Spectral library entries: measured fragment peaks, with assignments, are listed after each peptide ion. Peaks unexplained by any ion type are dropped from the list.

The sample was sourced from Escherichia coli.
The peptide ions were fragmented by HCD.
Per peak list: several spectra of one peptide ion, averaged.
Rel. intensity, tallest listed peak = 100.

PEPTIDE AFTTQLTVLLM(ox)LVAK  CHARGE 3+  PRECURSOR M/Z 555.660
1) 120.081,100 (imm F)
2) 129.102,20 (y1-18)
3) 130.086,14 (y1-17)
4) 147.113,18 (y1)
5) 191.118,65 (a2)
6) 201.123,9 (y2-17)
7) 218.150,19 (y2)
8) 219.113,24 (b2)
9) 230.114,10 (internal-TQ)
10) 313.150,8 (internal-TTQ-18)
11) 317.218,11 (y3)
12) 331.161,7 (internal-TTQ)
13) 430.303,12 (y4)
14) 513.339,10 (y5-64)
15) 577.338,22 (y5)
16) 626.424,17 (y6-64)
17) 690.422,37 (y6)
18) 739.507,16 (y7-64)
19) 745.388,11 (b7-18)
20) 803.504,28 (y7)
21) 838.574,10 (y8-64)
22) 902.570,12 (y8)
23) 1003.622,11 (y9)
Est. probability: 99%

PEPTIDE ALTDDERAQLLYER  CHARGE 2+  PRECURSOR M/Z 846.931
1) 136.077,43 (imm Y)
2) 157.134,14 (a2)
3) 175.120,57 (y1)
4) 185.129,10 (b2)
5) 287.136,9 (y2-17)
6) 467.228,9 (y3)
7) 524.802,21 (y8^2+)
8) 580.313,10 (y4)
9) 589.323,100 (y9^2+)
10) 646.836,44 (y10^2+)
11) 837.929,20 (parent-18^2+)
12) 838.427,26 (parent-17^2+)
13) 892.490,12 (y7)
14) 1226.648,11 (b11)
15) 1518.749,19 (b13)
Est. probability: 99%